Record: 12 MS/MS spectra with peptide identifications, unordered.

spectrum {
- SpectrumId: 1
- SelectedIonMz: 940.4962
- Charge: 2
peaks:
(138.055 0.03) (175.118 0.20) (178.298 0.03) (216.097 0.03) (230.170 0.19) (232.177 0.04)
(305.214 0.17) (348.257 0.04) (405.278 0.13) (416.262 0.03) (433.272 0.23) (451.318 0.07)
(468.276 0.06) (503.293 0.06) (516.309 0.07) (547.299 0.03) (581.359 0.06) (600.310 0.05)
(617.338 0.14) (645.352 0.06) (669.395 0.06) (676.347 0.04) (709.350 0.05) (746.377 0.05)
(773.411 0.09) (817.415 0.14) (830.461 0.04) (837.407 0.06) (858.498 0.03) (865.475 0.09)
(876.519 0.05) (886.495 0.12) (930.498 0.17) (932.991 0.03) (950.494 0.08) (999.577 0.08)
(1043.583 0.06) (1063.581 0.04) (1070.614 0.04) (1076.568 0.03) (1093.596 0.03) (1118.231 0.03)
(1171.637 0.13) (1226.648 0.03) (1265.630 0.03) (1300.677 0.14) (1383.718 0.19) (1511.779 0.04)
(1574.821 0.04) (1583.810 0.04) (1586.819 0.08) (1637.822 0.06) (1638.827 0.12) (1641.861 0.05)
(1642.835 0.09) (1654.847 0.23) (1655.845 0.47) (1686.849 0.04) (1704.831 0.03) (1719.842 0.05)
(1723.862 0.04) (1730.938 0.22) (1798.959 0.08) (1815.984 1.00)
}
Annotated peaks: 175.12 -> y1, 416.26 -> y3, 503.29 -> y4, 617.34 -> y5, 746.38 -> y6, 817.42 -> y7, 930.50 -> y8, 1043.58 -> y9, 1171.64 -> y10, 1300.68 -> y11, 433.27 -> b1, 709.35 -> b3, 837.41 -> b4, 950.49 -> b5, 1063.58 -> b6, 600.31 -> y5-NH3, 1383.72 -> y12-CH4SO, 516.31 -> b2-CH4SO, 645.35 -> b3-CH4SO, 773.41 -> b4-CH4SO, 886.50 -> b5-CH4SO, 999.58 -> b6-CH4SO, 1070.61 -> b7-CH4SO, 405.28 -> a1, 305.21 -> intact tag
Peptide call: (+304.21)-QM(+15.99)EQILAENSQLR (99%)
Modifications: a TMTpro tag on the N-terminus and oxidation on M2; Mass error: -0.8 ppm; Bonds covered: 11 of 12; From protein: Dynein axonemal heavy chain 5 (Dnah5, Q8VHE6); Protein's organism: Mus musculus; Order taken from the database: Q11-L12

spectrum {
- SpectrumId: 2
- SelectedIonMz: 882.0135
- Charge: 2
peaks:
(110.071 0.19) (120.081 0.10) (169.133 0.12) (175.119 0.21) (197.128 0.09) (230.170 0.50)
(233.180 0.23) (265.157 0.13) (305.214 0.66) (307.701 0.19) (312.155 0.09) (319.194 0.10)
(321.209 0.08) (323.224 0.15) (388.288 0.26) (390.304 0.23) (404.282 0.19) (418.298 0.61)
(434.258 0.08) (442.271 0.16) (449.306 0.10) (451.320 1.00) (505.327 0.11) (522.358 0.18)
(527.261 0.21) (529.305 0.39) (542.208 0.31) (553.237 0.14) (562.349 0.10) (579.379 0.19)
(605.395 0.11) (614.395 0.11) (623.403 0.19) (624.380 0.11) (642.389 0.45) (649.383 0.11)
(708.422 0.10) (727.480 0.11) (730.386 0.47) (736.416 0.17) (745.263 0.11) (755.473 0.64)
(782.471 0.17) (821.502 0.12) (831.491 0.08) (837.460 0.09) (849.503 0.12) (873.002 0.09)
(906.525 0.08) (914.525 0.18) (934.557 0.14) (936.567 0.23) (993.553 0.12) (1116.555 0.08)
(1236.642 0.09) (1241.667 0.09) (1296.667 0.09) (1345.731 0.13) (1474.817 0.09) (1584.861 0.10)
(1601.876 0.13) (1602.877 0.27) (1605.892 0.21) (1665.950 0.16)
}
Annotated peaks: 451.32 -> y1, 522.36 -> y2, 623.40 -> y3, 914.53 -> y6, 1345.73 -> y11, 418.30 -> b1, 505.33 -> b2, 562.35 -> b3, 649.38 -> b4, 736.42 -> b5, 849.50 -> b6, 906.53 -> b7, 993.55 -> b8, 1241.67 -> b10, 605.40 -> y3-H2O, 831.49 -> b6-H2O, 390.30 -> a1, 708.42 -> a5, 821.50 -> a6, 873.00 -> p-H2O 2+, 120.08 -> Imm-F, 305.21 -> intact tag
Peptide call: (+304.21)-LSGSSLGSFTAK(+304.21) (99%)
Modifications: a TMTpro tag on the N-terminus and a TMTpro tag on K12; Mass error: +0.1 ppm; Bonds covered: 11 of 11; From protein: E3 ubiquitin-protein ligase RNF213 (Rnf213, E9Q555); Protein's organism: Mus musculus; Order taken from the database: none

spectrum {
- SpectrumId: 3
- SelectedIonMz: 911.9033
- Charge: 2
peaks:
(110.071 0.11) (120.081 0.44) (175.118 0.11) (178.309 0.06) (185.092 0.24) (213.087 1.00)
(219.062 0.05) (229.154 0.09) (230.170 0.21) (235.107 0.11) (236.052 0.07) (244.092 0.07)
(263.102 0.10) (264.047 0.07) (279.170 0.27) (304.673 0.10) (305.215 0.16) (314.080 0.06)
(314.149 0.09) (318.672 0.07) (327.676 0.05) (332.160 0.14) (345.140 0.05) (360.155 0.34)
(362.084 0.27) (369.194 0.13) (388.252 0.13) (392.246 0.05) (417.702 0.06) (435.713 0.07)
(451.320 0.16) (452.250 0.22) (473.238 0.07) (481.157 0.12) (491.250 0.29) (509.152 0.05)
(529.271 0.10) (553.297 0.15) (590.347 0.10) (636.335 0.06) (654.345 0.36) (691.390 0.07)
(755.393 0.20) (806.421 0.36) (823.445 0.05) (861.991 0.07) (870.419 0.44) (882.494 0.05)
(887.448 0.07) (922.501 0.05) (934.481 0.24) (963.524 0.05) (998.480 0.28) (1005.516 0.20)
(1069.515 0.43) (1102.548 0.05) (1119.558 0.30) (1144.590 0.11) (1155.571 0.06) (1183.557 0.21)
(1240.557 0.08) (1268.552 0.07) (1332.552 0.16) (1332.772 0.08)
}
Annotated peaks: 279.17 -> y2, 491.25 -> y4, 452.25 -> b1, 553.30 -> b2, 654.35 -> b3, 755.39 -> b4, 870.42 -> b5, 998.48 -> b6, 1069.52 -> b7, 1183.56 -> b8, 1332.55 -> b9, 473.24 -> y4-H2O, 590.35 -> b3-CH4SO, 636.34 -> b3-H2O, 691.39 -> b4-CH4SO, 806.42 -> b5-CH4SO, 934.48 -> b6-CH4SO, 1005.52 -> b7-CH4SO, 1119.56 -> b8-CH4SO, 1268.55 -> b9-CH4SO, 1155.57 -> a8, 345.14 -> internal TDQ, 360.16 -> internal PDF, 362.08 -> internal C[+45.9877]PD, 509.15 -> internal C[+45.9877]PDF, 120.08 -> Imm-F, 305.22 -> intact tag
Peptide call: [+304.2071]-M[+15.9949]TTTDQANC[+45.9877]PDFL (90%)
From protein: Apolipoprotein D (Apod, P51910); Protein's organism: Mus musculus

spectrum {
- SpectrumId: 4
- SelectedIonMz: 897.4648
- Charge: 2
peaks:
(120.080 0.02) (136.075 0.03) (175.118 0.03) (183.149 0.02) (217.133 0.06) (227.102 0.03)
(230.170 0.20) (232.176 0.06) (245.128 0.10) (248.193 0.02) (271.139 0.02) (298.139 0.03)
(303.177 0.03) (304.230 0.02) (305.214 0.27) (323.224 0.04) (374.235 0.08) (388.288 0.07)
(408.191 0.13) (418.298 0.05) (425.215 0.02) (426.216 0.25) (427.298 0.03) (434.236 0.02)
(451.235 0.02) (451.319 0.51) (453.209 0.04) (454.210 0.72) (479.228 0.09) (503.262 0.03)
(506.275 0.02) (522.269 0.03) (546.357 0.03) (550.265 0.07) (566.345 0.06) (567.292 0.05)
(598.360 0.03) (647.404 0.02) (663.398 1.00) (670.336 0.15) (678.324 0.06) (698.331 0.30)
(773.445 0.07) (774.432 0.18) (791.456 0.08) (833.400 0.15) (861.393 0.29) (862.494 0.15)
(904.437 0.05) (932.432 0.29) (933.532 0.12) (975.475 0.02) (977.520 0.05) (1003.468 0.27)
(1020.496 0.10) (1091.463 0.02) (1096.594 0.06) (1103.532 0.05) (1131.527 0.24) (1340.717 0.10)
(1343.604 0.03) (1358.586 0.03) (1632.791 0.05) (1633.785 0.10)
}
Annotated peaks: 451.32 -> y1, 566.35 -> y2, 663.40 -> y3, 791.46 -> y4, 862.49 -> y5, 933.53 -> y6, 1096.59 -> y7, 1340.72 -> y9, 454.21 -> b1, 698.33 -> b3, 861.39 -> b4, 932.43 -> b5, 1003.47 -> b6, 1131.53 -> b7, 1343.60 -> b9, 773.45 -> y4-H2O, 774.43 -> y4-NH3, 426.22 -> a1, 670.34 -> a3, 833.40 -> a4, 904.44 -> a5, 975.48 -> a6, 1103.53 -> a7, 217.13 -> internal PF-CO, 245.13 -> internal PF, 271.14 -> internal AAQ, 408.19 -> internal PFY, 453.21 -> internal FYAA, 479.23 -> internal PFYA, 550.27 -> internal PFYAA, 678.32 -> internal PFYAAQ, 120.08 -> Imm-F, 136.08 -> Imm-Y, 305.21 -> intact tag
Peptide call: [+304.2071]-C[+45.9877]PFYAAQPDK[+304.2071] (90%)
From protein: Heme oxygenase 2 (Hmox2, O70252); Protein's organism: Mus musculus

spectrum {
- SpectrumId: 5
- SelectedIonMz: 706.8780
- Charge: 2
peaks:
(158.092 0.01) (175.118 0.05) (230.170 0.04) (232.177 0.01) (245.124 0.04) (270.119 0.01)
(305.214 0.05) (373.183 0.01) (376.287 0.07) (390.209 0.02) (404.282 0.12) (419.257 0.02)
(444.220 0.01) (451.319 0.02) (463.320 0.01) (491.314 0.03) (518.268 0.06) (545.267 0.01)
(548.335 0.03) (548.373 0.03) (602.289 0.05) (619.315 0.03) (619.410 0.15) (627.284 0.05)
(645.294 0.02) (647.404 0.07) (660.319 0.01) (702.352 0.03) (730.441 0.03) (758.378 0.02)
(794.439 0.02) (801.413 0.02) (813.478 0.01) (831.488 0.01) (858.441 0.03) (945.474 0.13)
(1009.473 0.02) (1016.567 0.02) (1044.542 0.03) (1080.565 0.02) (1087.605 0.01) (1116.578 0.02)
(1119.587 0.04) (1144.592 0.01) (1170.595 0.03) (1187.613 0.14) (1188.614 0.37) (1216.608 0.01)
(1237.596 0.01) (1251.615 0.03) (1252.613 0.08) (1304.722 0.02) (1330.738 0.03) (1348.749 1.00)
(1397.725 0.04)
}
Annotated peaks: 175.12 -> y1, 390.21 -> y4, 518.27 -> y5, 619.32 -> y6, 1009.47 -> y10, 404.28 -> b1, 491.31 -> b2, 548.34 -> b3, 647.40 -> b4, 794.44 -> b5, 1080.57 -> b8, 158.09 -> y1-NH3, 245.12 -> y2-NH3, 373.18 -> y4-NH3, 602.29 -> y6-NH3, 702.35 -> y7-CH4SO, 858.44 -> y9-CH4SO, 945.47 -> y10-CH4SO, 730.44 -> b5-CH4SO, 831.49 -> b6-CH4SO, 1016.57 -> b8-CH4SO, 1087.61 -> b9-CH4SO, 376.29 -> a1, 463.32 -> a2, 619.41 -> a4, 305.21 -> intact tag
Peptide call: (+304.21)-VSGVM(+15.99)TQGASR (99%)
Modifications: a TMTpro tag on the N-terminus and oxidation on M5; Mass error: +0.0 ppm; Bonds covered: 9 of 10; Order taken from the database: A9-S10

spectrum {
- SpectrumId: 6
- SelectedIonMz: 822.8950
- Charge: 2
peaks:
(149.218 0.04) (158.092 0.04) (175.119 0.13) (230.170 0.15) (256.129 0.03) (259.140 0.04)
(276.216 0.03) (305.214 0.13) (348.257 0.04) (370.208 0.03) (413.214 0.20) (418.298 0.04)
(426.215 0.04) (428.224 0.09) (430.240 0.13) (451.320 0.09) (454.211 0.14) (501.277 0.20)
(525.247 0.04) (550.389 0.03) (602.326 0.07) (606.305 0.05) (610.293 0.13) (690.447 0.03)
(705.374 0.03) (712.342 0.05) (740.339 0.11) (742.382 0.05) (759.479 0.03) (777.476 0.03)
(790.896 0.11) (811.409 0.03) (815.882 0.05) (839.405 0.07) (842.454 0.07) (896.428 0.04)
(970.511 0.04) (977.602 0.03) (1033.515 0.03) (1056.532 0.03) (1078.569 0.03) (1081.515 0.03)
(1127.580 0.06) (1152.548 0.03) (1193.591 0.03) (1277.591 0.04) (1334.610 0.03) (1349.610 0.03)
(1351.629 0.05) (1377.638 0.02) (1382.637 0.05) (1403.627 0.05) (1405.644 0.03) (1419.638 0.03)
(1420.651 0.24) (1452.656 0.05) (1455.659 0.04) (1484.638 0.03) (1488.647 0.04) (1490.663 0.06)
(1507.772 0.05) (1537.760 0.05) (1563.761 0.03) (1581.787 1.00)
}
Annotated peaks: 175.12 -> y1, 430.24 -> y4, 501.28 -> y5, 602.33 -> y6, 1033.52 -> y10, 454.21 -> b1, 525.25 -> b2, 740.34 -> b4, 839.41 -> b5, 896.43 -> b6, 158.09 -> y1-NH3, 259.14 -> y2-NH3, 413.21 -> y4-NH3, 742.38 -> y8-CH4SO, 1127.58 -> y12-CH4SO, 1452.66 -> b12-H2O, 426.22 -> a1, 712.34 -> a4, 811.41 -> a5, 790.90 -> p-CH4SO 2+, 256.13 -> internal PGT, 305.21 -> intact tag
Peptide call: [+304.2071]-C[+45.9877]ASQVGM[+15.9949]TAPGTR (90%)
From protein: Calponin-2 (Cnn2, Q08093); Protein's organism: Mus musculus

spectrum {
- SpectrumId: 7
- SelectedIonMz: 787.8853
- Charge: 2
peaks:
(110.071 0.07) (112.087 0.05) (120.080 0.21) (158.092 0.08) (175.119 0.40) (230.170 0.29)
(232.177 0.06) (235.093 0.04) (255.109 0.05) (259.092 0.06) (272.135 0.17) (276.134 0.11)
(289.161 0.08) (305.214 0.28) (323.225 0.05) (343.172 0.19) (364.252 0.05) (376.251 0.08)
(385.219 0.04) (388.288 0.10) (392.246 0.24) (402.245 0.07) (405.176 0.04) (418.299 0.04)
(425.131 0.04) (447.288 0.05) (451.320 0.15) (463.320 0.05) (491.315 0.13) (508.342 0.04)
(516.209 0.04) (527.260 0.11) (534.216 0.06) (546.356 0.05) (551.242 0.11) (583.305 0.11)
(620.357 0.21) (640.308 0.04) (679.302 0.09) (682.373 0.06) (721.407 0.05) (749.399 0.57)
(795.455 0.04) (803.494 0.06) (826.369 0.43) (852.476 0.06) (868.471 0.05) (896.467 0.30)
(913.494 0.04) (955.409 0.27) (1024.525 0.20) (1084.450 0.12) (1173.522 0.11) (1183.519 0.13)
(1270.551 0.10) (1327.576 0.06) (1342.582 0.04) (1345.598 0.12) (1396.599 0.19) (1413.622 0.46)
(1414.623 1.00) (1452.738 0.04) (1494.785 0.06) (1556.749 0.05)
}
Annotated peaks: 175.12 -> y1, 289.16 -> y2, 402.25 -> y3, 551.24 -> y4, 679.30 -> y5, 826.37 -> y6, 955.41 -> y7, 1084.45 -> y8, 1183.52 -> y9, 392.25 -> b1, 491.32 -> b2, 620.36 -> b3, 749.40 -> b4, 896.47 -> b5, 1024.53 -> b6, 1173.52 -> b7, 158.09 -> y1-NH3, 272.14 -> y2-NH3, 385.22 -> y3-NH3, 534.22 -> y4-NH3, 405.18 -> y6-NH3 2+, 364.25 -> a1, 463.32 -> a2, 721.41 -> a4, 868.47 -> a5, 259.09 -> internal EE, 276.13 -> internal FQ, 425.13 -> internal FQC[+45.9877], 112.09 -> Imm-R-NH3, 120.08 -> Imm-F, 305.21 -> intact tag
Peptide call: [+304.2071]-SVEEFQC[+45.9877]LNR (90%)
From protein: Cyclin-dependent kinase 11B (Cdk11b, P24788); Protein's organism: Mus musculus

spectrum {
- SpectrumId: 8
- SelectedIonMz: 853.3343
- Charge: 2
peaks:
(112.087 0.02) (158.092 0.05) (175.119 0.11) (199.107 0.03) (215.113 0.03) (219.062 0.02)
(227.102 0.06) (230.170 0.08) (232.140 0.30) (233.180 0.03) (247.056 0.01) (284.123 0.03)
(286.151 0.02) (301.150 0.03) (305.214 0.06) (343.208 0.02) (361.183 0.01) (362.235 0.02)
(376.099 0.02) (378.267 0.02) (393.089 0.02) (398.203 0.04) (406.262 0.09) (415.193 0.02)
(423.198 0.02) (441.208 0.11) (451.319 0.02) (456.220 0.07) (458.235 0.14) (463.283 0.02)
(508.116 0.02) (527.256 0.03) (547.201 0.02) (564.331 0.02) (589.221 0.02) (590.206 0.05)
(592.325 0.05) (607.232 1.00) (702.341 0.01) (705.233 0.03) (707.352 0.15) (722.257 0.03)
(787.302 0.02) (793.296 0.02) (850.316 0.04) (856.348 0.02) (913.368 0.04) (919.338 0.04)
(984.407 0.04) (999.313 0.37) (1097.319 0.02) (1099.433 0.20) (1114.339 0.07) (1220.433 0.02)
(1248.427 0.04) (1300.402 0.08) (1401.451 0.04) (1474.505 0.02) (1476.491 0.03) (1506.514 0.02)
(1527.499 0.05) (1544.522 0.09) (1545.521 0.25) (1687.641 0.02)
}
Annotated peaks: 175.12 -> y1, 232.14 -> y2, 361.18 -> y3, 458.24 -> y4, 607.23 -> y5, 722.26 -> y6, 793.30 -> y7, 850.32 -> y8, 999.31 -> y9, 1114.34 -> y10, 1300.40 -> y12, 406.26 -> b1, 463.28 -> b2, 592.33 -> b3, 707.35 -> b4, 856.35 -> b5, 913.37 -> b6, 984.41 -> b7, 1099.43 -> b8, 1248.43 -> b9, 158.09 -> y1-NH3, 215.11 -> y2-NH3, 441.21 -> y4-NH3, 589.22 -> y5-H2O, 590.21 -> y5-NH3, 705.23 -> y6-NH3, 1097.32 -> y10-NH3, 378.27 -> a1, 564.33 -> a3, 1220.43 -> a9, 199.11 -> internal PE-CO, 219.06 -> internal C[+45.9877]P-CO, 227.10 -> internal PE, 247.06 -> internal C[+45.9877]P, 284.12 -> internal PEG, 376.10 -> internal C[+45.9877]PE, 393.09 -> internal DC[+45.9877]GA, 112.09 -> Imm-R-NH3, 305.21 -> intact tag
Peptide call: [+304.2071]-TGEDC[+45.9877]GADC[+45.9877]PEGR (90%)
From protein: Multiple epidermal growth factor-like domains protein 6 (Megf6, Q80V70); Protein's organism: Mus musculus

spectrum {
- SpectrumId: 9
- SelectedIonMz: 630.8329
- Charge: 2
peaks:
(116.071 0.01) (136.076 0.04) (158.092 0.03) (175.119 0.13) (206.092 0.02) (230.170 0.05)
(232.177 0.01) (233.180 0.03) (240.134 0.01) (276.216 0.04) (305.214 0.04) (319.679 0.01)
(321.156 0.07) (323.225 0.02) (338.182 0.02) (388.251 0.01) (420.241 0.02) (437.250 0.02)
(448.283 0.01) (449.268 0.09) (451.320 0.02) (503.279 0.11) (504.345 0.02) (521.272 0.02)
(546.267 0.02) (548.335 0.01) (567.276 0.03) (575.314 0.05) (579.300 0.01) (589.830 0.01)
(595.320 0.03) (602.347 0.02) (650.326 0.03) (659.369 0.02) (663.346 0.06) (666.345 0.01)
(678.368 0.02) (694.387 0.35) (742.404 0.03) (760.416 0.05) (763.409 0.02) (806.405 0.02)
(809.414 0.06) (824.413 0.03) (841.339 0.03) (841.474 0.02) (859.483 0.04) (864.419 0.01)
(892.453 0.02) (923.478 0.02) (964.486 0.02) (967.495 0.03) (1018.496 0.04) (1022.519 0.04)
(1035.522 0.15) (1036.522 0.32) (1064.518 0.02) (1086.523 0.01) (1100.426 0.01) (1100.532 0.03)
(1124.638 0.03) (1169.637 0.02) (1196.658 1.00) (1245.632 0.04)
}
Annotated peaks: 175.12 -> y1, 338.18 -> y2, 437.25 -> y3, 595.32 -> y5, 694.39 -> y6, 809.41 -> y7, 567.28 -> b2, 666.35 -> b3, 824.41 -> b5, 923.48 -> b6, 158.09 -> y1-NH3, 321.16 -> y2-NH3, 521.27 -> y4-NH3, 503.28 -> b2-CH4SO, 602.35 -> b3-CH4SO, 659.37 -> b4-CH4SO, 760.42 -> b5-CH4SO, 806.41 -> b5-H2O, 859.48 -> b6-CH4SO, 136.08 -> Imm-Y, 305.21 -> intact tag
Peptide call: (+304.21)-M(+15.99)DVGTVYR (99%)
Modifications: a TMTpro tag on the N-terminus and oxidation on M1; Mass error: +0.6 ppm; Bonds covered: 6 of 7; From protein: Dysferlin (Dysf, Q9ESD7); Protein's organism: Mus musculus; Order taken from the database: G4-T5

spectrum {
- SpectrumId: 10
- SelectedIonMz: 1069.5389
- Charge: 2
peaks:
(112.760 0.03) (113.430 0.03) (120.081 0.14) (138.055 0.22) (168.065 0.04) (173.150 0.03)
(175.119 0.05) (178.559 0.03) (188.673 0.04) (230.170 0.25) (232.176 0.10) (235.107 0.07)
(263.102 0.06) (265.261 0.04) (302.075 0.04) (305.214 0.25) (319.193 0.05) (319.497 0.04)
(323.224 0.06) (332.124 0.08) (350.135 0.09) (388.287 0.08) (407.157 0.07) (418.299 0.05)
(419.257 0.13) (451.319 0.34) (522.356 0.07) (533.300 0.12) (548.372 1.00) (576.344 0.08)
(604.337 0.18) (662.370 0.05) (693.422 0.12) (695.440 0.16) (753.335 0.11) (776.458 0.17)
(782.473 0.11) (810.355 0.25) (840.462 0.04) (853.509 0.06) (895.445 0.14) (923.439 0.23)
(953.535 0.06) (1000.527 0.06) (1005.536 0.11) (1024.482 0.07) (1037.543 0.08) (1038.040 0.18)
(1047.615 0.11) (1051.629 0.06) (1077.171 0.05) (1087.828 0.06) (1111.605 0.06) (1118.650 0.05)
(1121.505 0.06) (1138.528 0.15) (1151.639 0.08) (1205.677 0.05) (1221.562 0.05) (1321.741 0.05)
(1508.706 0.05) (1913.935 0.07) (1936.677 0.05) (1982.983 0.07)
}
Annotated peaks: 451.32 -> y1, 548.37 -> y2, 695.44 -> y3, 782.47 -> y4, 853.51 -> y5, 419.26 -> b1, 533.30 -> b2, 604.34 -> b3, 753.34 -> b4, 810.36 -> b5, 923.44 -> b6, 1024.48 -> b7, 1138.53 -> b8, 1151.64 -> y8-CH4SO, 1321.74 -> y10-CH4SO, 1121.51 -> b8-NH3, 1221.56 -> b9-CH4SO, 576.34 -> a3, 895.45 -> a6, 1037.54 -> p-CH4SO 2+, 235.11 -> internal SF, 120.08 -> Imm-F, 305.21 -> intact tag, 1038.04 -> p-CH4SO 2+ isotope
Peptide call: [+304.2071]-NNAC[+45.9877]GITNM[+15.9949]ASFPK[+304.2071] (90%)
From protein: Cathepsin K (Ctsk, P55097); Protein's organism: Mus musculus

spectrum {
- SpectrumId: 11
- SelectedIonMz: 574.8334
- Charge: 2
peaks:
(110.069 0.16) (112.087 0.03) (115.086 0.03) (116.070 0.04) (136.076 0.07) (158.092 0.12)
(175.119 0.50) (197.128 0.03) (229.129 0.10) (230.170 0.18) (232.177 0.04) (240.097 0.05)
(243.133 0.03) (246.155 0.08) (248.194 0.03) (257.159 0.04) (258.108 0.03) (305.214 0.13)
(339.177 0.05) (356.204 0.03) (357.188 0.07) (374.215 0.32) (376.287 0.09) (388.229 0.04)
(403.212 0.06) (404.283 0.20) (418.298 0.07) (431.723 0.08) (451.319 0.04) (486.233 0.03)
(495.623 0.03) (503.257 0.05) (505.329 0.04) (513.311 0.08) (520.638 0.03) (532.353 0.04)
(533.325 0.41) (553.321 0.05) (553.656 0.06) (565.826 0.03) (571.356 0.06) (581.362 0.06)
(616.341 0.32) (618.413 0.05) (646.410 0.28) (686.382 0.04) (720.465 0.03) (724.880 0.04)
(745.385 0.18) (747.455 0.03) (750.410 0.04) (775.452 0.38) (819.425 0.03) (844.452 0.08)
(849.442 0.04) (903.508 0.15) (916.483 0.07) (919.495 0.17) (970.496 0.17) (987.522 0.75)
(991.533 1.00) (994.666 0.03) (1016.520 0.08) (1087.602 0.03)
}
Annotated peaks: 175.12 -> y1, 246.16 -> y2, 374.22 -> y3, 503.26 -> y4, 616.34 -> y5, 745.39 -> y6, 404.28 -> b1, 533.33 -> b2, 646.41 -> b3, 775.45 -> b4, 903.51 -> b5, 158.09 -> y1-NH3, 229.13 -> y2-NH3, 356.20 -> y3-H2O, 357.19 -> y3-NH3, 486.23 -> y4-NH3, 376.29 -> a1, 505.33 -> a2, 618.41 -> a3, 747.46 -> a4, 565.83 -> p-H2O 2+, 240.10 -> internal EQ-H2O, 243.13 -> internal EI, 258.11 -> internal EQ, 112.09 -> Imm-R-NH3, 305.21 -> intact tag
Peptide call: (+304.21)-VEIEQAR (99%)
Modifications: a TMTpro tag on the N-terminus; Mass error: +0.1 ppm; Bonds covered: 6 of 6; Order taken from the database: none

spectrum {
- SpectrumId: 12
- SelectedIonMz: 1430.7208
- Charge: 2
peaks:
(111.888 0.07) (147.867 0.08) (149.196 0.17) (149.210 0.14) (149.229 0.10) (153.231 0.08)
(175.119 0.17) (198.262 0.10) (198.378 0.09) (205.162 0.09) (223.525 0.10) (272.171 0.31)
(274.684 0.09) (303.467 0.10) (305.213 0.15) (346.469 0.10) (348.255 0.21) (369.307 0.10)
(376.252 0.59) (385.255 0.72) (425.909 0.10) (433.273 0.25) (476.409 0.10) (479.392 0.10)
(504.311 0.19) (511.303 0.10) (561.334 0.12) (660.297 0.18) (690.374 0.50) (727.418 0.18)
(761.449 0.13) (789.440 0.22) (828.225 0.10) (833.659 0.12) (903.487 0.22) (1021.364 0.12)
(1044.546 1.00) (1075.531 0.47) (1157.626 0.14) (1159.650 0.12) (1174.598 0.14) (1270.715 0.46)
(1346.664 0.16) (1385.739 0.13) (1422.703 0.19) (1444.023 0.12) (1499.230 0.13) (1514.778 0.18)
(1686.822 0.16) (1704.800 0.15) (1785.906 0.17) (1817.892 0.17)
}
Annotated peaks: 175.12 -> y1, 272.17 -> y2, 385.26 -> y3, 727.42 -> y6, 1044.55 -> y9, 1157.63 -> y10, 1270.72 -> y11, 1385.74 -> y12, 1514.78 -> y13, 1686.82 -> y15, 1785.91 -> y16, 376.25 -> b1, 433.27 -> b2, 504.31 -> b3, 561.33 -> b4, 690.37 -> b5, 789.44 -> b6, 903.49 -> b7, 1075.53 -> b9, 1174.60 -> b10, 1346.66 -> b12, 348.26 -> a1, 761.45 -> a6, 660.30 -> internal PGYLND, 305.21 -> intact tag
Peptide call: (+304.21)-AGAGEVNGDVGDEDLLPGYLNDIPR (99%)
Modifications: a TMTpro tag on the N-terminus; Mass error: +2.1 ppm; Bonds covered: 18 of 24; From protein: Kelch-like protein 41 (Klhl41, A2AUC9); Protein's organism: Mus musculus; Order taken from the database: G8-D9, G11-D12, P17-Y19, L20-D22

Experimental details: This sample is of Mus musculus origin. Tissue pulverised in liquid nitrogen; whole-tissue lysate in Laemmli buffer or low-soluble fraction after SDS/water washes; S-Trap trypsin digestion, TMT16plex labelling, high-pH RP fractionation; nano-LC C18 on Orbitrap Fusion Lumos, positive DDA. The proteins were cleaved with trypsin. Which instrument? Orbitrap Fusion Lumos.